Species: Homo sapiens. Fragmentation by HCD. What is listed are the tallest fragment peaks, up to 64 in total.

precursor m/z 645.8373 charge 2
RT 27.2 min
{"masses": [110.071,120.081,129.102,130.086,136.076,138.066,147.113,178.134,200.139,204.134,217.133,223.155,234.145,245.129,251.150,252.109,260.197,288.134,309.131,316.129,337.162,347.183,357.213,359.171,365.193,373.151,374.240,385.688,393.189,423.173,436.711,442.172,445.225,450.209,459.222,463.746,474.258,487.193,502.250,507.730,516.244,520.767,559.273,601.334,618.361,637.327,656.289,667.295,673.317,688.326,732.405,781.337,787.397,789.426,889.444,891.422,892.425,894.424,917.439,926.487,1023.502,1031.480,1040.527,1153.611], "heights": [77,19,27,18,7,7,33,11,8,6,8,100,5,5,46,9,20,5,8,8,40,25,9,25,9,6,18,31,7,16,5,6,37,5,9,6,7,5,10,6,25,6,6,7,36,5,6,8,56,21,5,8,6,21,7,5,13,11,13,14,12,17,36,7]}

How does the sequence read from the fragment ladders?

With m/z 645.8373 and charge 2+, the precursor has a neutral mass of 1289.660 Da.

In the y series, reading runs from the C-terminus and begins at water plus a proton (19.018):
y1 147.113: +128.095 = K
y2 260.197: +113.084 = L/I
y3 374.240: +114.043 = N
y5 618.361: +244.121 = maybe F + P, or L/I + M; order not shown
y6 732.405: +114.044 = N
y7 789.426: +57.021 = G
y8 926.487: +137.061 = H
y9 1040.527: +114.040 = N
y10 1153.611: +113.084 = L/I
MH+ minus the last y ion: 137.06 = H

b fragments, read from the N-terminus, starting with one proton (1.007):
b2 251.150: +250.143 = maybe H + L/I; order not shown
b3 365.193: +114.043 = N
b4 502.250: +137.057 = H
b5 559.273: +57.023 = G
b6 673.317: +114.044 = N
b8 917.439: +244.122 = maybe F + P, or L/I + M; order not shown
b9 1031.480: +114.041 = N
The gap from the last b ion to the whole peptide (MH+, less water) is 241.18, which corresponds to maybe K + L/I; order not shown

What the steps support is HLNHGN[244.122]NLK; they leave the rest open. L is written for L/I.

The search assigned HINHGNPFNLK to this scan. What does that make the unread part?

244.122 Da is PF, whose residues add up to 244.121.
Whole peptide: calculated 1289.663 Da, measured 1289.660.

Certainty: very strong
Assigned peaks: 110.071 [imm(H)]; 120.081 [imm(F)]; 129.102 [y1-H2O]; 130.086 [y1-NH3]; 147.113 [y1]; 217.133 [int PF-CO]; 223.155 [a2]; 245.129 [int PF]; 251.150 [b2]; 252.109 [int NH]; 260.197 [y2]; 309.131 [int NHG]; 337.162 [b6++]; 347.183 [b3-H2O]; 357.213 [y3-NH3]; 359.171 [int NPF]; 365.193 [b3]; 374.240 [y3]; 385.688 [b7++]; 423.173 [int NHGN]; 459.222 [b8++]; 463.746 [y8++]; 474.258 [a4]; 502.250 [b4]; 507.730 [b9-NH3++]; 516.244 [b9++]; 520.767 [y9++]; 559.273 [b5]; 601.334 [y5-NH3]; 618.361 [y5]; 637.327 [prec-NH3++]; 656.289 [b6-NH3]; 673.317 [b6]; 732.405 [y6]; 789.426 [y7]; 889.444 [a8]; 917.439 [b8]; 926.487 [y8]; 1023.502 [y9-NH3]; 1031.480 [b9]; 1040.527 [y9]; 1153.611 [y10]